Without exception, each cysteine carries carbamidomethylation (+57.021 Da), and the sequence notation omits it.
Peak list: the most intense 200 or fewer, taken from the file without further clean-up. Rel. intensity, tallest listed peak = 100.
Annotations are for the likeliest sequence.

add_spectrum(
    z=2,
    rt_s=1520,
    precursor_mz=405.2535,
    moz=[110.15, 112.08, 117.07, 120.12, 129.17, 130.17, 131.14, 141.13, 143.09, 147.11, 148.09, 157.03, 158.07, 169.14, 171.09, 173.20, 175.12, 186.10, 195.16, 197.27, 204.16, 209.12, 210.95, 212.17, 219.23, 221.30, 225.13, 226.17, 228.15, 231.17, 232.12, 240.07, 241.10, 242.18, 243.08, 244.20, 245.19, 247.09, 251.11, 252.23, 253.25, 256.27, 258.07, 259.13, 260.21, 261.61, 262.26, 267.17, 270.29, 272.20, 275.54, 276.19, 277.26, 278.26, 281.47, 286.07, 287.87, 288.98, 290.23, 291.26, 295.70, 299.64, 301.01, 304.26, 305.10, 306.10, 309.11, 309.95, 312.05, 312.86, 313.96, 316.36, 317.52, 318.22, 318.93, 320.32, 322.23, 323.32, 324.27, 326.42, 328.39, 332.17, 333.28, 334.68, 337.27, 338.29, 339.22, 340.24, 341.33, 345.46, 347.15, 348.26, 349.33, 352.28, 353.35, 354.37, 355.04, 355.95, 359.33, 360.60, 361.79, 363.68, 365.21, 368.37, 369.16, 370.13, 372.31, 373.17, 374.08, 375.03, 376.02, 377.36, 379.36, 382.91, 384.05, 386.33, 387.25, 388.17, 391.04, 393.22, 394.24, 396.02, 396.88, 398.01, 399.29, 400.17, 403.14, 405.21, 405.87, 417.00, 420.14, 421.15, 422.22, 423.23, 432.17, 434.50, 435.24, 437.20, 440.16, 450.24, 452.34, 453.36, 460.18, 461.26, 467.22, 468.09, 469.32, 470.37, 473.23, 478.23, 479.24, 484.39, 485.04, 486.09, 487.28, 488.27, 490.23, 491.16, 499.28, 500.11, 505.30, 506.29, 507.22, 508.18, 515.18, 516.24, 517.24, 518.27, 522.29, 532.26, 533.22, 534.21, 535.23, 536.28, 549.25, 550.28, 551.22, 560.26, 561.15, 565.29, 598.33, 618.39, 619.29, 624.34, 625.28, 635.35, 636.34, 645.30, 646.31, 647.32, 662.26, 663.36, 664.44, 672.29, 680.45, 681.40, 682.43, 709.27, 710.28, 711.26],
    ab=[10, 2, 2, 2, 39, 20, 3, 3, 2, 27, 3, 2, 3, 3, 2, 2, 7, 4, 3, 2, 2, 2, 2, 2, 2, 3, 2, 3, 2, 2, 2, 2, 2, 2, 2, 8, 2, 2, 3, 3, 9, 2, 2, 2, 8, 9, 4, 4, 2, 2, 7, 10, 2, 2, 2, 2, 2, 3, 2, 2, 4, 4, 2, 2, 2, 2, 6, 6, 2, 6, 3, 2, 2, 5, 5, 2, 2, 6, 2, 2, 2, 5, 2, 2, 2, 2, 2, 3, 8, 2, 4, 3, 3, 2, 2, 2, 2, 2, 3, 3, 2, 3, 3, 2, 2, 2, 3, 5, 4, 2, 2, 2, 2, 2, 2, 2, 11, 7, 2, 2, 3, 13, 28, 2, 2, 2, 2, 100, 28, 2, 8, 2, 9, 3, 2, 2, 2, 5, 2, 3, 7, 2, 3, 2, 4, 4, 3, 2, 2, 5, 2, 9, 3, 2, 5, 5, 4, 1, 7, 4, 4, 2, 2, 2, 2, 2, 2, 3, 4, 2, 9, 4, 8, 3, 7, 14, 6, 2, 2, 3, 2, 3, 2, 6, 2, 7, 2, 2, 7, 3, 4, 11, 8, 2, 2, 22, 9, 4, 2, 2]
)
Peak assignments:
147.11 → y1 +K
260.21 → y2 +L
373.17 → y3 +L
487.28 → y4 +N
624.34 → y5 +H
312.86 → y5(2+)
681.40 → y6 +G
186.10 → b2 +KG
437.20 → b4 +HN
550.28 → b5 +L
663.36 → b6 +L
129.17 → y1-H2O
646.31 → b6-NH3
158.07 → a2
396.02 → parent-H2O(2+)
110.15 → Imm-H
551.22 → b5 isotope
625.28 → y5 isotope
647.32 → b6-NH3 isotope
682.43 → y6 isotope
Rank 1: KGHNLLK (prob. 99%)
Modifications: none; Calculated monoisotopic mass: 808.4919 Da; Intensity explained: 22%; Bond coverage: 6 of 6

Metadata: The sample was digested using trypsin. Ion dissociation was performed by HCD. Low-resolution MS/MS; allow 0.5 m/z on fragment masses.